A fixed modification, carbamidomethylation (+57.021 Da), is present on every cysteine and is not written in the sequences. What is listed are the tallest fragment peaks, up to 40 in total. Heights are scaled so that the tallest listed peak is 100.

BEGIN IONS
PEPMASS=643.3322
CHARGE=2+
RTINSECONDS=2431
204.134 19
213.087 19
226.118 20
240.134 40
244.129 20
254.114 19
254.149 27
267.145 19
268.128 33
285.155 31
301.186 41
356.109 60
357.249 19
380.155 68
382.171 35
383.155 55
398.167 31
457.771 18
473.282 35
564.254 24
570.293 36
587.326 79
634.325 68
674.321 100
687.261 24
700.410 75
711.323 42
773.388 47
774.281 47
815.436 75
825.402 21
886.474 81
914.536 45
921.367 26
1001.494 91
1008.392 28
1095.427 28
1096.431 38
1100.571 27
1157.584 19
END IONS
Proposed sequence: QGVDADINGLRQ - 0.99
Formula: C52H88N18O20 | Theoretical neutral mass: 1284.6422 Da | Bonds covered: 9 of 11 | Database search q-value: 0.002 | Taxon: Homo sapiens | Precursor neutral mass: 1284.650 Da | Cleavage: one end was not made by the enzyme
Peak assignments: 267.15 b3-H2O, 268.13 b3-NH3, 285.16 b3, 382.17 b4-H2O, 383.16 b4-NH3, 473.28 y4, 570.29 b11++, 587.33 y5, 634.33 precursor-H2O++, 700.41 y6, 815.44 y7, 886.47 y8, 1001.49 y9, 1100.57 y10, 1157.58 y11

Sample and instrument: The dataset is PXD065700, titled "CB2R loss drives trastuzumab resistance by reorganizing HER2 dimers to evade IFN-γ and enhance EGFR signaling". The sample originates from Homo sapiens. The sample: strain: HEK293T; material: cells; genotype: wild type. Digested with trypsin. Acquired on Q Exactive with HCD.